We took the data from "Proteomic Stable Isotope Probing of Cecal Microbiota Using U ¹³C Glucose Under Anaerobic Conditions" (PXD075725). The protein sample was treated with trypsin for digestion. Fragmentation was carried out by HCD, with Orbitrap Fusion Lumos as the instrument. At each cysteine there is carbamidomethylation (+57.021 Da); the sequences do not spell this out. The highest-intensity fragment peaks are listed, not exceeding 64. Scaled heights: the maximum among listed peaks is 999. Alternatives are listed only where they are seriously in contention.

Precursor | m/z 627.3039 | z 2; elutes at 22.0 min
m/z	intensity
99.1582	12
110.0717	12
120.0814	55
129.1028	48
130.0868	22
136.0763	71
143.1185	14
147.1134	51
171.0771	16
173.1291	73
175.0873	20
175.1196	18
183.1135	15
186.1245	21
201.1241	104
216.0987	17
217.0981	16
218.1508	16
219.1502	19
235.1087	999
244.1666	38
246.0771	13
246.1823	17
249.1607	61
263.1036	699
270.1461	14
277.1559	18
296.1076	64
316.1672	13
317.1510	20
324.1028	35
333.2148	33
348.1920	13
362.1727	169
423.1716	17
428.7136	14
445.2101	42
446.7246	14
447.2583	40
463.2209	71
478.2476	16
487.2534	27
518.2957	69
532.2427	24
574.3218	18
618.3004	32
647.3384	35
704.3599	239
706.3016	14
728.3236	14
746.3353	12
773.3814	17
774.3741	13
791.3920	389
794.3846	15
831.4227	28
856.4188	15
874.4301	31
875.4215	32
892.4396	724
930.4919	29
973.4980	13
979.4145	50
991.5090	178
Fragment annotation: 147.1134 -> y1+ +K; 246.1823 -> y2+ +V; 333.2148 -> y3+ +S; 447.2583 -> y4+ +N; 518.2957 -> y5+ +A; 647.3384 -> y6+ +E; 704.3599 -> y7+ +G; 791.3920 -> y8+ +S; 892.4396 -> y9+ +T; 446.7246 -> y9++; 991.5090 -> y10+ +V; 263.1036 -> b2+ +DF; 362.1727 -> b3+ +V; 463.2209 -> b4+ +T; 129.1028 -> y1-H2O+; 130.0868 -> y1-NH3+; 773.3814 -> y8-H2O+; 874.4301 -> y9-H2O+; 875.4215 -> y9-NH3+; 973.4980 -> y10-H2O+; 487.2534 -> y10-H2O++; 445.2101 -> b4-H2O+; 532.2427 -> b5-H2O+; 235.1087 -> a2+; 618.3004 -> precursor-H2O++; 173.1291 -> int. VT-CO; 183.1135 -> int. VT-H2O; 201.1241 -> int. VT; 348.1920 -> int. FVT; 120.0814 -> immonium F
Peptide: DFVTSGEANSVK
Certainty: 99%
PTMs: none
Formula: C53H84N14O21
Share of listed intensity explained: 84%
Order not fixed by the main ion series: D1-F2